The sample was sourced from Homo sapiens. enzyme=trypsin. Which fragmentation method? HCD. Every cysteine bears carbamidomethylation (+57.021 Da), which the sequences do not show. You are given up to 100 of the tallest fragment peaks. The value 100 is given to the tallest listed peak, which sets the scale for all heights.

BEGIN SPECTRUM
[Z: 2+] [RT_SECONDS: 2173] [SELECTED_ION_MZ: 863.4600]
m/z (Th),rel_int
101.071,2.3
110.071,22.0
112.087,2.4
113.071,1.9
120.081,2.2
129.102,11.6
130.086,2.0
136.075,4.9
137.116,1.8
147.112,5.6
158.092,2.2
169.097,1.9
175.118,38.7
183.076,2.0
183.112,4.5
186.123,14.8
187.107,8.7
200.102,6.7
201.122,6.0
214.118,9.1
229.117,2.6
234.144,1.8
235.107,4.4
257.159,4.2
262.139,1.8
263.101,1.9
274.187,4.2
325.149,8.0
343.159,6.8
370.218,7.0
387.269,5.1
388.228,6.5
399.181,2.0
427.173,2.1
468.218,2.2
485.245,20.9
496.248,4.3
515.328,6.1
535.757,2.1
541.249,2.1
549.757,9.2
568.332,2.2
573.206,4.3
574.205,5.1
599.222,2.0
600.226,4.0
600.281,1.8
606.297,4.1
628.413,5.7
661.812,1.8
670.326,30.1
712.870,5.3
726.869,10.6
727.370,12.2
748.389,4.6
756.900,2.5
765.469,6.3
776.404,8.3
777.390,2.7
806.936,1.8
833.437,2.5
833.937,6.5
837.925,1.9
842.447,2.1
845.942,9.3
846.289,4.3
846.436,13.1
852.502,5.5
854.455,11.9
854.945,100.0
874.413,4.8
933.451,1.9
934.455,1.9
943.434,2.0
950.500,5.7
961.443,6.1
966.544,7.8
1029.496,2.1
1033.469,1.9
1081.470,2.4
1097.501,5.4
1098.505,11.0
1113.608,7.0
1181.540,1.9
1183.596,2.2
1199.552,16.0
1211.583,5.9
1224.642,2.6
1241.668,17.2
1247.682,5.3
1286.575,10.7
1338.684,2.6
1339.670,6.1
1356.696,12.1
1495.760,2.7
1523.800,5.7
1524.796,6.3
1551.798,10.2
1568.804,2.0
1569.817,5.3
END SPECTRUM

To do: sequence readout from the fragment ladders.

With m/z 863.4600 and charge 2+, the precursor has a neutral mass of 1724.905 Da.

From the C-terminus, the y series, with water plus one proton (19.018) as its origin:
y1 175.118: +156.100 = R
y2 274.187: +99.069 = V
y3 387.269: +113.082 = L/I
y4 515.328: +128.059 = Q
y5 628.413: +113.085 = L/I
y6 765.469: +137.056 = H
y7 852.502: +87.033 = S
y8 966.544: +114.042 = N
y9 1113.608: +147.064 = F
y10 1241.668: +128.060 = Q
y11 1356.696: +115.028 = D
From the last y ion up to MH+: 369.22 = a gap (residues unknown)

The b ladder begins at 1.007 (a proton) and is read from the N-terminus:
b2 214.118: +213.111 = a gap that fits G + R, or N + V (order open)
b3 370.218: +156.100 = R
b4 485.245: +115.027 = D
b(n) 874.413: +389.168 = a gap (residues unknown)
b(n) 961.443: +87.030 = S
b(n) 1098.505: +137.062 = H
b(n) 1211.583: +113.078 = L/I
b(n) 1551.798: +340.215 = a gap (residues unknown)
The gap from the last b ion to the whole peptide (MH+, less water) is 156.10, which corresponds to R

Combined: [213.111]RDQFNSHLQLVR. These steps give only the mass of each gap. L is written for L/I.

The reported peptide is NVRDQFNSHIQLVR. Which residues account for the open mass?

213.111 Da is NV, whose residues add up to 213.111.
The whole peptide comes to 1724.907 Da, against 1724.905 measured.

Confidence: 99%
Ion assignments: 101.071 (Imm-Q) | 110.071 (Imm-H) | 112.087 (Imm-R-NH3) | 120.081 (Imm-F) | 158.092 (y1-NH3) | 175.118 (y1) | 186.123 (a2) | 214.118 (b2) | 257.159 (y2-NH3) | 274.187 (y2) | 370.218 (b3) | 387.269 (y3) | 468.218 (b4-NH3) | 485.245 (b4) | 515.328 (y4) | 549.757 (b9^2) | 606.297 (b10^2) | 628.413 (y5) | 661.812 (b11-NH3^2) | 670.326 (b11^2) | 726.869 (b12^2) | 727.370 (b12^2+i) | 748.389 (y12-NH3^2) | 756.900 (y12^2) | 765.469 (y6) | 776.404 (b13^2) | 852.502 (y7) | 854.455 (p-H2O^2) | 854.945 (p-NH3^2) | 874.413 (b7) | 933.451 (a8) | 934.455 (a8+i) | 943.434 (b8-H2O) | 961.443 (b8) | 966.544 (y8) | 1081.470 (b9-NH3) | 1098.505 (b9) | 1113.608 (y9) | 1183.596 (a10) | 1211.583 (b10) | 1224.642 (y10-NH3) | 1241.668 (y10) | 1338.684 (y11-H2O) | 1356.696 (y11) | 1495.760 (y12-NH3) | 1523.800 (a13) | 1524.796 (a13+i) | 1551.798 (b13)